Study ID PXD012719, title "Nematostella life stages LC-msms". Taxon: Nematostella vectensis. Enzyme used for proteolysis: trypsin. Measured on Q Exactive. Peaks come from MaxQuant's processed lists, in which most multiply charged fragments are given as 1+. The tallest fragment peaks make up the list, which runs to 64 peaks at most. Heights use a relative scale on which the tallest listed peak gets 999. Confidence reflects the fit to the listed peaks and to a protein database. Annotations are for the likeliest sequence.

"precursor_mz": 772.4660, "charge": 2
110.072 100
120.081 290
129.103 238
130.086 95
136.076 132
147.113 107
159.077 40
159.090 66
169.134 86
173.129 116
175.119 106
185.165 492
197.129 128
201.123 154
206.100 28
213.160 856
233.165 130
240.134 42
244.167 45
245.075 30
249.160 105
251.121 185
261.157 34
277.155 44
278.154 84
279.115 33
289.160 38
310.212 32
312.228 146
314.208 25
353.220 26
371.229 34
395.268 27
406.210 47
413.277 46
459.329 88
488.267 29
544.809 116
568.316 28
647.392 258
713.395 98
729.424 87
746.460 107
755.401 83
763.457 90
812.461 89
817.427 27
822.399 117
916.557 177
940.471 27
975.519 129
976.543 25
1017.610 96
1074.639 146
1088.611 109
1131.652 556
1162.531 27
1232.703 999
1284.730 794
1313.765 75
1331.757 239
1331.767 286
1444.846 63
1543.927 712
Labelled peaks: y1+ +K (147.113), y4+ +ALK (459.329), y6+ +GM (647.392), y7+ +V (746.460), y9+ +GL (916.557), y10+ +T (1017.610), y11+ +G (1074.639), y12+ +G (1131.652), y13+ +T (1232.703), y14+ +V (1331.767), y15+ +L (1444.846), b2+ +VL (213.160), b3+ +V (312.228), b4+ +T (413.277), y1-H2O+ (129.103), y1-NH3+ (130.086), y7-NH3+ (729.424), y14-H2O+ (1313.765), b4-H2O+ (395.268), a2+ (185.165), prec-H2O++ (763.457), prec+ (1543.927), internal-TG (159.077), internal-VT-CO (173.129), internal-VT (201.123), internal-LVT (314.208), internal-LVTG (371.229)
Sequence: VLVTGGTGLVGMALKK
Confidence: 0.99
Competing matches: none found
Modifications: none
Formula: C69H126N18O19S
Monoisotopic mass: 1542.9167 Da
Precursor error: +0.5 ppm
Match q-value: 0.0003
Protein: GDP-L-fucose synthase (NEMVEDRAFT_v1g124032, A7SMS4)
Position in protein: 20-35
Organism: Nematostella vectensis
Measured neutral mass: 1542.917 Da
Residues whose order the peaks leave open: G8-L9, G11-M12, A13-K15